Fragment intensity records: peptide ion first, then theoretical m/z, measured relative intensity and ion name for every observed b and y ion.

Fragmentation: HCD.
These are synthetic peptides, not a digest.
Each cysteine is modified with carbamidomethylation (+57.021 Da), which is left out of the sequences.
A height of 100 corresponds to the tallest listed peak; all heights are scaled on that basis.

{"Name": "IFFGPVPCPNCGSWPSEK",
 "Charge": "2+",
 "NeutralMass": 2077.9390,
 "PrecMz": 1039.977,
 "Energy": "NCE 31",
 "peak_list": [[147.113,4.0,"y(1)"],[261.160,19.0,"b(2)"],[276.155,1.0,"y(2)"],[363.187,3.0,"y(3)"],[408.228,2.0,"b(3)"],[460.240,33.0,"y(4)"],[465.250,5.0,"b(4)"],[562.302,1.0,"b(5)"],[581.253,3.0,"y(10)(2+)"],[646.320,8.0,"y(5)"],[661.269,5.0,"y(11)(2+)"],[661.371,6.0,"b(6)"],[709.795,46.0,"y(12)(2+)"],[733.352,2.0,"y(6)"],[790.373,6.0,"y(7)"],[836.366,3.0,"y(15)(2+)"],[909.901,2.0,"y(16)(2+)"],[918.454,3.0,"b(8)"],[950.404,6.0,"y(8)"],[1064.447,2.0,"y(9)"],[1161.499,45.0,"y(10)"],[1321.530,6.0,"y(11)"],[1418.583,100.0,"y(12)"],[1517.651,2.0,"y(13)"],[1614.704,6.0,"y(14)"],[1671.725,7.0,"y(15)"]]}

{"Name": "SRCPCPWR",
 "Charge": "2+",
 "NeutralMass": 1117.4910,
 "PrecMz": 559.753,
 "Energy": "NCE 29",
 "peak_list": [[175.119,91.0,"y(1)"],[244.140,30.0,"b(2)"],[379.657,7.0,"b(6)(2+)"],[404.171,22.0,"b(3)"],[438.186,13.0,"y(6)(2+)"],[458.251,28.0,"y(3)"],[472.697,8.0,"b(7)(2+)"],[661.254,61.0,"b(5)"],[715.334,100.0,"y(5)"],[875.365,57.0,"y(6)"],[944.387,46.0,"b(7)"]]}

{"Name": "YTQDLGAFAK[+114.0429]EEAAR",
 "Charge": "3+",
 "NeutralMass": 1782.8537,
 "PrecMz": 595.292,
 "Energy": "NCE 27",
 "peak_list": [[175.119,12.0,"y(1)"],[246.156,14.0,"y(2)"],[265.118,48.0,"b(2)"],[317.193,25.0,"y(3)"],[393.177,4.0,"b(3)"],[409.212,36.0,"y(6)(2+)"],[444.730,39.0,"y(7)(2+)"],[446.236,43.0,"y(4)"],[508.204,13.0,"b(4)"],[518.265,44.0,"y(8)(2+)"],[553.783,16.0,"y(9)(2+)"],[575.278,100.0,"y(5)"],[582.294,50.0,"y(10)(2+)"],[621.288,5.0,"b(5)"],[638.836,33.0,"y(11)(2+)"],[678.309,4.0,"b(6)"],[696.349,54.0,"y(12)(2+)"],[749.346,13.0,"b(7)"],[760.379,72.0,"y(13)(2+)"],[810.902,57.0,"y(14)(2+)"],[817.416,59.0,"y(6)"],[888.453,68.0,"y(7)"],[896.415,6.0,"b(8)"],[967.452,5.0,"b(9)"],[1035.522,41.0,"y(8)"],[1106.559,11.0,"y(9)"],[1163.580,29.0,"y(10)"],[1276.664,7.0,"y(11)"],[1391.691,5.0,"y(12)"]]}

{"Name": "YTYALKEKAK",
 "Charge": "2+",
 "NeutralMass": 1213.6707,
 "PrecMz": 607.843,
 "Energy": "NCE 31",
 "peak_list": [[147.113,86.0,"y(1)"],[218.150,18.0,"y(2)"],[265.118,39.0,"b(2)"],[428.182,17.0,"b(3)"],[475.787,100.0,"y(8)(2+)"],[499.219,19.0,"b(4)"],[526.311,45.0,"y(9)(2+)"],[603.382,36.0,"y(5)"],[716.466,41.0,"y(6)"],[787.504,51.0,"y(7)"],[950.567,77.0,"y(8)"],[1068.572,19.0,"b(9)"]]}

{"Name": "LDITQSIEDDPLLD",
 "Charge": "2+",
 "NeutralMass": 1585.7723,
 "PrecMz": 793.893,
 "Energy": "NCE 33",
 "peak_list": [[134.045,7.0,"y(1)"],[229.118,56.0,"b(2)"],[247.129,100.0,"y(2)"],[342.202,28.0,"b(3)"],[443.250,38.0,"b(4)"],[457.266,56.0,"y(4)"],[571.309,43.0,"b(5)"],[658.341,32.0,"b(6)"],[771.425,25.0,"b(7)"],[900.467,16.0,"b(8)"],[1015.494,17.0,"b(9)"],[1130.521,94.0,"b(10)"],[1227.574,12.0,"b(11)"],[1340.658,14.0,"b(12)"]]}

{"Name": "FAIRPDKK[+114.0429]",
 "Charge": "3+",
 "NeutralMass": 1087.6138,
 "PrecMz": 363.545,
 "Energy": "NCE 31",
 "peak_list": [[219.113,16.0,"b(2)"],[261.156,21.0,"y(1)"],[379.219,5.0,"y(5)(2+)"],[389.251,14.0,"y(2)"],[435.761,51.0,"y(6)(2+)"],[471.280,100.0,"y(7)(2+)"],[488.298,11.0,"b(4)"],[504.278,2.0,"y(3)"],[601.330,19.0,"y(4)"],[757.432,6.0,"y(5)"],[828.473,10.0,"b(7)"]]}

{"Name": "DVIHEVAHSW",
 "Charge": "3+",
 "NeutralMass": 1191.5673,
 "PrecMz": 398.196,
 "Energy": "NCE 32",
 "peak_list": [[205.097,32.0,"y(1)"],[215.103,15.0,"b(2)"],[292.129,59.0,"y(2)"],[429.188,23.0,"y(3)"],[433.201,100.0,"y(7)(2+)"],[489.743,24.0,"y(8)(2+)"],[500.225,18.0,"y(4)"],[594.288,7.0,"b(5)"],[599.294,15.0,"y(5)"],[693.357,4.0,"b(6)"],[728.336,47.0,"y(6)"],[764.394,4.0,"b(7)"],[865.395,11.0,"y(7)"]]}

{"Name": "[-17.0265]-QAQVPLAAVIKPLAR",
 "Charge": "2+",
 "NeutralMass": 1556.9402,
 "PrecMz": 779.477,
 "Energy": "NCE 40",
 "peak_list": [[175.119,7.0,"y(1)"],[183.076,9.0,"b(2)"],[246.156,1.0,"y(2)"],[311.135,100.0,"b(3)"],[410.203,12.0,"b(4)"],[434.292,2.0,"y(8)(2+)"],[456.293,20.0,"y(4)"],[469.811,4.0,"y(9)(2+)"],[507.256,2.0,"b(5)"],[526.353,2.0,"y(10)(2+)"],[574.879,4.0,"y(11)(2+)"],[584.388,11.0,"y(5)"],[697.472,14.0,"y(6)"],[796.540,10.0,"y(7)"],[867.577,14.0,"y(8)"],[938.615,17.0,"y(9)"],[1051.699,5.0,"y(10)"],[1148.751,43.0,"y(11)"],[1247.820,1.0,"y(12)"]]}